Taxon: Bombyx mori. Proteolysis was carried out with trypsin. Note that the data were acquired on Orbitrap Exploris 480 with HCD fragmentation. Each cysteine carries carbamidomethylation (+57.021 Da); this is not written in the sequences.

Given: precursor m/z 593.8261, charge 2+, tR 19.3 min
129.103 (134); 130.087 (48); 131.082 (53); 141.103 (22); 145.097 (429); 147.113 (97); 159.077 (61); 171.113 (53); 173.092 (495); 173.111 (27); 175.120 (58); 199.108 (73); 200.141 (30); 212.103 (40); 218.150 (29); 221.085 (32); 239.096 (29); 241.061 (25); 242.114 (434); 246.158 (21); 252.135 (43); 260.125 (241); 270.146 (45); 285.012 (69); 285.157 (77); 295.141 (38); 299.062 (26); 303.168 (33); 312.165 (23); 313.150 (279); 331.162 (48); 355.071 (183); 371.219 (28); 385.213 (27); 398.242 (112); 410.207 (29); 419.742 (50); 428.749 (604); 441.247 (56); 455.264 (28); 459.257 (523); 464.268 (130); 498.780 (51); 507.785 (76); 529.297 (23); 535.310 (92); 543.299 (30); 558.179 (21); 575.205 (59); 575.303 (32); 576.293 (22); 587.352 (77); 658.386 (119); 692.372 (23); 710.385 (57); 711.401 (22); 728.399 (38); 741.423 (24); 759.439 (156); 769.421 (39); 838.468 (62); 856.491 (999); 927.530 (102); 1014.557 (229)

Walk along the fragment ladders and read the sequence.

In neutral form, the 2+ precursor at m/z 593.8261 has a mass of 1185.638 Da.

Here is the y series, read from the C-terminus and starting from water plus a proton (19.018):
y1 147.113: +128.095 = K
y2 218.150: +71.037 = A
y(n) 459.257: +241.107 = a stretch of undetermined residues
y(n) 587.352: +128.095 = K
y(n) 658.386: +71.034 = A
y(n) 759.439: +101.053 = T
y(n) 856.491: +97.052 = P
y(n) 927.530: +71.039 = A
y(n) 1014.557: +87.027 = S
The whole peptide (MH+) lies 172.09 above the last y ion, matching a gap consistent with A + T

Stepping through the b ions from the N-terminus, beginning from a proton (1.007):
b2 173.092: +172.085 = a gap consistent with A + T
b3 260.125: +87.033 = S
b4 331.162: +71.037 = A
b(n) 728.399: +397.237 = a stretch of undetermined residues

So far the sequence reads [172.085 Da]SAPTAK[241.107 Da]AK, with masses in place of the unread parts.

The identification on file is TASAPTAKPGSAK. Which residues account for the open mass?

The gap of 172.085 is TA, calculated 172.085.
The gap of 241.107 is PGS, calculated 241.106.
The peptide's calculated mass is 1185.635 Da.

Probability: 0.99
What each peak is: y9 at 856.491, y9²⁺ at 428.749, y5 at 459.257, b2 at 173.092, b3-H2O at 242.114, a2 at 145.097, b4-H2O at 313.150, b3 at 260.125, y11 at 1014.557, y8 at 759.439, y1-H2O at 129.103, y10²⁺ at 464.268, y7 at 658.386, int. PTAK at 398.242, y10 at 927.530, y1 at 147.113, y6 at 587.352, y11²⁺ at 507.785, int. PT at 199.108, int. AS at 159.077, b8-H2O at 710.385, y5-H2O at 441.247, int. AS-CO at 131.082, int. PT-CO at 171.113, y11-H2O²⁺ at 498.780, y9-H2O²⁺ at 419.742, b4 at 331.162, y1-NH3 at 130.087, int. APT at 270.146, int. APT-H2O at 252.135, b8 at 728.399, a4 at 303.168, y2-H2O at 200.141, y12²⁺ at 543.299, b5-H2O at 410.207, y2 at 218.150, y10-H2O²⁺ at 455.264, y8-H2O²⁺ at 371.219, y8-H2O at 741.423